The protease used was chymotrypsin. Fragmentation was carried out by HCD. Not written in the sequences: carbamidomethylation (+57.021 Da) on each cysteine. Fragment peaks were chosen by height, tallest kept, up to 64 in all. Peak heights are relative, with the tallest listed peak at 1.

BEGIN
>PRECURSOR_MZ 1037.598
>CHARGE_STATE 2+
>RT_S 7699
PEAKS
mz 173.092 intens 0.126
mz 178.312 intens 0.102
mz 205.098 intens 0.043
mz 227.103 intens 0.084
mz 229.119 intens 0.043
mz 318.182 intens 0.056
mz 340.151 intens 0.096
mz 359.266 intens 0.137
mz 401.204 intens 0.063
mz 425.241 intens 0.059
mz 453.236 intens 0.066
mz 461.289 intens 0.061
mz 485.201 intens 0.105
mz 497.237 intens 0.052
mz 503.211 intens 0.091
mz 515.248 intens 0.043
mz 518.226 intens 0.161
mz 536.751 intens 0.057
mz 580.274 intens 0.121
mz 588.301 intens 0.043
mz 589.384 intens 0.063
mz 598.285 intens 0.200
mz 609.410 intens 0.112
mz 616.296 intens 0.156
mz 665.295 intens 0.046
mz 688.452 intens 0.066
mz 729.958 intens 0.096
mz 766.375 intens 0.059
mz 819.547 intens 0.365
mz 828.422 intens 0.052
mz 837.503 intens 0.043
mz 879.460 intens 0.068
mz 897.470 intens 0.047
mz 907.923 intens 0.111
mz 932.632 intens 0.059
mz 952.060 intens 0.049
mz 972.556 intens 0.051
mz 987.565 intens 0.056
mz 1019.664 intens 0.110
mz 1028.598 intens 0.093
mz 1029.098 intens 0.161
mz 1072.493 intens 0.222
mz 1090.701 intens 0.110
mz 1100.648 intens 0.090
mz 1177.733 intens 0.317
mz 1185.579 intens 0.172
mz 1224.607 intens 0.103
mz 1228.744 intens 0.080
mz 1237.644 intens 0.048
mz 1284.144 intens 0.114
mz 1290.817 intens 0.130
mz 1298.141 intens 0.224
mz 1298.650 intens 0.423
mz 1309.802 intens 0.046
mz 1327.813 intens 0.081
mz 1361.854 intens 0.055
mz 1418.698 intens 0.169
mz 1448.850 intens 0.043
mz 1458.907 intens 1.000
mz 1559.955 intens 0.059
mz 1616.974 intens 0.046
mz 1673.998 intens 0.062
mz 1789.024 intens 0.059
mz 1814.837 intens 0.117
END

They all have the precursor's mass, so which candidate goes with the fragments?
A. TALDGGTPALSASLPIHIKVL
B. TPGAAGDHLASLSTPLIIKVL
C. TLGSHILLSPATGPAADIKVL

The answer is A. Count of matched b and y ions: 21 for A, 1 for B and 1 for C.

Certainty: secure, 99%
Peak labels:
* 173.092 = b2
* 229.119 = internal LD
* 359.266 = y3
* 401.204 = b4
* 461.289 = internal LPIH
* 497.237 = b6-H2O
* 515.248 = b6
* 588.301 = a7
* 589.384 = internal PIHIK
* 598.285 = b7-H2O
* 609.410 = y5
* 616.296 = b7
* 688.452 = internal PIHIKV
* 729.958 = y14 2+
* 766.375 = b9-H2O
* 819.547 = y7
* 837.503 = y17 2+
* 879.460 = b10-H2O
* 897.470 = b10
* 932.632 = y8
* 1019.664 = y9
* 1028.598 = parent-H2O 2+
* 1029.098 = parent-NH3 2+
* 1090.701 = y10
* 1177.733 = y11
* 1237.644 = b14-H2O
* 1290.817 = y12
* 1361.854 = y13
* 1458.907 = y14
* 1559.955 = y15
* 1616.974 = y16
* 1673.998 = y17
* 1789.024 = y18